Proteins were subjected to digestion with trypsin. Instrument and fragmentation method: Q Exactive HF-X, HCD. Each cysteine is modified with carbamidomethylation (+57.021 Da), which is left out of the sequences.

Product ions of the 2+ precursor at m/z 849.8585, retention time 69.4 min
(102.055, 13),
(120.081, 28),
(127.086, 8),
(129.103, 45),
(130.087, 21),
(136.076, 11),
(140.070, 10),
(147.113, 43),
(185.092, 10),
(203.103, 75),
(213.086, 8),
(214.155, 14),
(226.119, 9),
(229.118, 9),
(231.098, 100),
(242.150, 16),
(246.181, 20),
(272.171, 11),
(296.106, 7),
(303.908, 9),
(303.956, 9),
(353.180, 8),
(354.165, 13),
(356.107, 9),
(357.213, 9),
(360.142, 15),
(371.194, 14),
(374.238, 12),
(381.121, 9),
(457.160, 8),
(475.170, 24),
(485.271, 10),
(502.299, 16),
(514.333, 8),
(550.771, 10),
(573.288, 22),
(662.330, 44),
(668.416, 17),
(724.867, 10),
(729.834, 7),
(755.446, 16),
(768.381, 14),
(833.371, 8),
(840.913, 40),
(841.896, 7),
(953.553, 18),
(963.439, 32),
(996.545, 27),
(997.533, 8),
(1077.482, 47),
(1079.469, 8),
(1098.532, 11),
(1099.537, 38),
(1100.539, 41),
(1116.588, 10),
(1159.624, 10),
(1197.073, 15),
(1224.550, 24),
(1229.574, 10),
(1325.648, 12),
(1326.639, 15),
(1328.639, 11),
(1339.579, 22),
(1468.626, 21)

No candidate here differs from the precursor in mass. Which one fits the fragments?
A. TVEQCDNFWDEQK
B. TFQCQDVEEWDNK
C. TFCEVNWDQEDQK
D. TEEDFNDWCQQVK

Option D. b and y ions that find a matching peak: 1 for A, 1 for B, 1 for C and 13 for D.

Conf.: 0.99
Interpreted peaks:
| m/z | ion |
|---|---|
| 147.113 | y1 |
| 246.181 | y2 |
| 374.238 | y3 |
| 502.299 | y4 |
| 662.330 | y5 |
| 963.439 | y7 |
| 1077.482 | y8 |
| 1224.550 | y9 |
| 1339.579 | y10 |
| 1468.626 | y11 |
| 231.098 | b2 |
| 360.142 | b3 |
| 475.170 | b4 |
| 129.103 | y1-H2O |
| 130.087 | y1-NH3 |
| 357.213 | y3-NH3 |
| 485.271 | y4-NH3 |
| 213.086 | b2-H2O |
| 457.160 | b4-H2O |
| 203.103 | a2 |
| 102.055 | immonium E |
| 120.081 | immonium F |
Looks chimeric with: QLEVEPEGLEPEAEK, 2+, precursor 848.92. Ions: b2 242.150, b3 371.194, y5 573.288, y10 1098.532, y12 1326.639